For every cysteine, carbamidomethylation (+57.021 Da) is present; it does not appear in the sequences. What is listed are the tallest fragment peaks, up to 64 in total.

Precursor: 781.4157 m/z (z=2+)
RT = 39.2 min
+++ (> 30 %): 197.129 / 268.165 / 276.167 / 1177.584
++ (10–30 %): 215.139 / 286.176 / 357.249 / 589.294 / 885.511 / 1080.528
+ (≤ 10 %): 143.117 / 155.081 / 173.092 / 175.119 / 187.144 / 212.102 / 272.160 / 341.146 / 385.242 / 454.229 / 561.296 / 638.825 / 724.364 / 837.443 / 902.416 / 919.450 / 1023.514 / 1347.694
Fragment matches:
175.12 y1 +R
276.17 y2 +T
561.30 y5 +AVD
724.36 y6 +Y
837.44 y7 +I
1023.51 y9 +GE
1080.53 y10 +G
1177.58 y11 +P
589.29 y11++
638.83 y12++ +V
1347.69 y13 +A
215.14 b2 +IT
286.18 b3 +A
385.24 b4 +V
197.13 b2-H2O
268.17 b3-H2O
187.14 a2
357.25 a4
155.08 internal PG
173.09 internal TA
212.10 internal PGG
272.16 internal TAV
341.15 internal PGGE
454.23 internal PGGEI
Match: ITAVPGGEIYAVDTR
Match confidence: confident, 99%
Modified residues: none; Formula: C69H112N18O23; Matched intensity: 92%; Cleavages seen: 10 of 14; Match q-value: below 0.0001; Protein: Myo-inositol-hexaphosphate 3-phosphohydrolase (CCNA_01353, A0A0H3C7P7); Protein positions: 78-92; Organism: Caulobacter vibrioides; Precursor neutral mass: 1560.817 Da; Order not shown by the fragments: I1-T2, G7-E8, A11-D13

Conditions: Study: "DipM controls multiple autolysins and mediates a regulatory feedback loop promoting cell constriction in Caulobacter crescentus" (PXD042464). The sample derives from Caulobacter vibrioides. Experimental condition: strain: NA1000 derivative; material: cells; extract: anti-FLAG co-immunoprecipitation after formaldehyde crosslinking. The protease used was trypsin. MS instrument: Q Exactive Plus | fragmentation: HCD.